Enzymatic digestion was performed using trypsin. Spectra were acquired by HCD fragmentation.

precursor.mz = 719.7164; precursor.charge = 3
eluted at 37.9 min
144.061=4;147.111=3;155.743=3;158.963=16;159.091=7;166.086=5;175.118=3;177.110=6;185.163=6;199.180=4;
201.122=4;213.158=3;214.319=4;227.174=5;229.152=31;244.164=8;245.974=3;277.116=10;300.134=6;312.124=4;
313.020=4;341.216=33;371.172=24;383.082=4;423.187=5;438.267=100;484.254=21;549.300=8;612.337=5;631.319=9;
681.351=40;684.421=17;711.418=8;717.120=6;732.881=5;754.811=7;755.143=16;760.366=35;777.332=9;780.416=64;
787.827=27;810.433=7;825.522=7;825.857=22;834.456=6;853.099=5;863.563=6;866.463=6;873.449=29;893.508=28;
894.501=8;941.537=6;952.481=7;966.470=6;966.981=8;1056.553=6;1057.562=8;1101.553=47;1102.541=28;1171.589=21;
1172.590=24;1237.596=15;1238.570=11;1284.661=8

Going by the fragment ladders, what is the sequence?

The precursor sits at m/z 719.7164 with charge 3+, so the neutral mass is 2156.127 Da.

y series, C-terminal residue first, counted from water plus a proton (19.018):
y1 147.111: +128.093 = K
y2 244.164: +97.053 = P
y3 341.216: +97.052 = P
y4 438.267: +97.051 = P
y6 681.351: +243.084 = a gap, perhaps D + Q, or E + N, or G + W
y7 780.416: +99.065 = V
y8 893.508: +113.092 = L/I
y9 1056.553: +163.045 = Y
y10 1171.589: +115.036 = D
y11 1284.661: +113.072 = L/I
From the end of the y ladder to the whole peptide (MH+): 872.47 = an unassigned stretch

b series, N-terminal end first, starting from the mass of a proton (1.007):
b ion 300.134: +299.127 = an unassigned stretch
b ion 371.172: +71.038 = A
b ion 484.254: +113.082 = L/I
b ion 631.319: +147.065 = F
b ion 760.366: +129.047 = E
b ion 873.449: +113.083 = L/I
b ion 1101.553: +228.104 = a gap, perhaps D + L/I, or E + V, or M + P, or N + N

That gives {299.127}ALFELLDYLV{243.084}PPPK; these steps do not settle the rest. Any L could be I.

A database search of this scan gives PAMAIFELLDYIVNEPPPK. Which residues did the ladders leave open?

299.127 = PAM (calculated 299.130)
243.084 = NE (calculated 243.086)
Its calculated mass is 2156.123 Da, and the precursor gives 2156.127.

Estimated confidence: very high, 99%
Fragment assignments:
147.111  y1
244.164  y2
341.216  y3
438.267  y4
681.351  y6
780.416  y7
893.508  y8
1056.553  y9
1171.589  y10
1284.661  y11
300.134  b3
371.172  b4
484.254  b5
631.319  b6
760.366  b7
873.449  b8
1101.553  b10
549.300  y5-H2O
185.163  int(IV-CO)
199.180  int(LL-CO)
213.158  int(IV)
227.174  int(LL)
277.116  int(FE)
1057.562  y9 isotope
1172.590  y10 isotope